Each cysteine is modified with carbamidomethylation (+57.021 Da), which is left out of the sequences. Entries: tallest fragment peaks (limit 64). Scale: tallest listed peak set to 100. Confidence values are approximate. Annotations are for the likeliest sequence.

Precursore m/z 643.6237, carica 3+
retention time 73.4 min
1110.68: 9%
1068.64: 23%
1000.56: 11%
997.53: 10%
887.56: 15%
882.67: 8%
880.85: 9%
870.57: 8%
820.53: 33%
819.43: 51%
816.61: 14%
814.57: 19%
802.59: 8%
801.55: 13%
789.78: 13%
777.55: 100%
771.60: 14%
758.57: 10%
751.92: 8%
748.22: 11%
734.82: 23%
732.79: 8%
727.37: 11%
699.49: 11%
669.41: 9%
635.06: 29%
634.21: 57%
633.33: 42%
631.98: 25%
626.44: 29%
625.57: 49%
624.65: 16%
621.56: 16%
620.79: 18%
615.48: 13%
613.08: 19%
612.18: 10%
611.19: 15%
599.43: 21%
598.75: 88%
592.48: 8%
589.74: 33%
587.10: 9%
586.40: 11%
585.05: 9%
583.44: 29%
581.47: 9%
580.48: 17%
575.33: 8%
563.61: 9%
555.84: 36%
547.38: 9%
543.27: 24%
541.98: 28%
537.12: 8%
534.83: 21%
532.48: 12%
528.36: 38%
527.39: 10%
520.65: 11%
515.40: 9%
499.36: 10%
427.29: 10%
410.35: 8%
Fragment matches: 633.33 [y5] | 819.43 [y6 +W] | 410.35 [y6 2+] | 589.74 [y14 3+] | 997.53 [b8] | 499.36 [b8 2+] | 555.84 [b9 2+ +I] | 699.49 [b11 2+ +WT] | 820.53 [y6 M+1]
Proposed peptides: {"YSREEMSNIWTDQNR": "probable, 90%"}
Formula: C80H121N25O29S | Calculated monoisotopic mass: 1927.8483 Da | Mass error: +0.5 ppm | Intensity explained: 18%

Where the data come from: The sample material stems from Staphylococcus aureus subsp. aureus str. Newman. Protease for the digest: trypsin. The fragments were produced by CID. Fragment m/z values are accurate only to about 0.5.